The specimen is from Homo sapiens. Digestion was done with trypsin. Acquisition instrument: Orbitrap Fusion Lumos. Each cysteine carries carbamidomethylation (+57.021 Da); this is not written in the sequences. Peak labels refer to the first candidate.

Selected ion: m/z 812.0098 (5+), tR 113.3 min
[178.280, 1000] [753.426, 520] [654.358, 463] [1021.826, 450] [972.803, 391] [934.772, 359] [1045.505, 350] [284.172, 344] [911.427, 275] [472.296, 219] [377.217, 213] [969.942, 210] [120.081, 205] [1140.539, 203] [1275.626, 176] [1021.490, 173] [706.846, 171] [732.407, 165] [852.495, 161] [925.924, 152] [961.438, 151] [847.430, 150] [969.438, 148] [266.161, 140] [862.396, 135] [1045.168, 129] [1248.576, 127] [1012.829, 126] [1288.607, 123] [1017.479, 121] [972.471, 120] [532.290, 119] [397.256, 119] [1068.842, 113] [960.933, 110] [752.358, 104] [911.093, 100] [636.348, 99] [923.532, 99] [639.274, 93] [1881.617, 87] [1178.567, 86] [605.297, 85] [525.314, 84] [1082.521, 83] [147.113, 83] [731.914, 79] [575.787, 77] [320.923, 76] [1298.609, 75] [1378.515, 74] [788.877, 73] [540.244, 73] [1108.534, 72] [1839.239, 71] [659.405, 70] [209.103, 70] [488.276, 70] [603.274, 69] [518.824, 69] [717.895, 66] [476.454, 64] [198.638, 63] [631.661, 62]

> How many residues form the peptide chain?
It has 35 residues.

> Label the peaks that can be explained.
y1+ 147.113, y2+ 284.172, y3+ 397.256, y4+ 525.314, y5+ 654.358, y6+ 753.426, y6++ 377.217, y7+ 852.495, y8+ 923.532, y13++ 731.914, y13+++ 488.276, y17+++ 631.661, b4+ 532.290, b6+ 732.407, b7+ 847.430, b11+ 1275.626, b12++ 706.846, b15++ 925.924, b16++ 969.438, b18++ 1082.521, b23+++ 911.093, b24+++ 934.772, b25+++ 972.471, b26+++ 1021.490, b27+++ 1045.168, b28+++ 1068.842, y2-H2O+ 266.161, y5-H2O+ 636.348, b16-NH3++ 960.933, b22-H2O++ 1288.607, int HA 209.103, F immonium 120.081, b23+++ iso1 911.427, b16-NH3++ iso1 961.438, b16++ iso1 969.942, b25+++ iso1 972.803, b26+++ iso1 1021.826, b27+++ iso1 1045.505

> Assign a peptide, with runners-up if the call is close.
#1 FRLDLSDEEAVHYM(ox)QSLIDESVHALFAAVVEQIHK	firm, 99%

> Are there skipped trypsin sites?
Yes; the enzyme missed 1, after R2.

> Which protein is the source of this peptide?
Phosphatidylinositol 3-kinase catalytic subunit type 3 (PIK3C3, Q8NEB9), residues 846 to 880.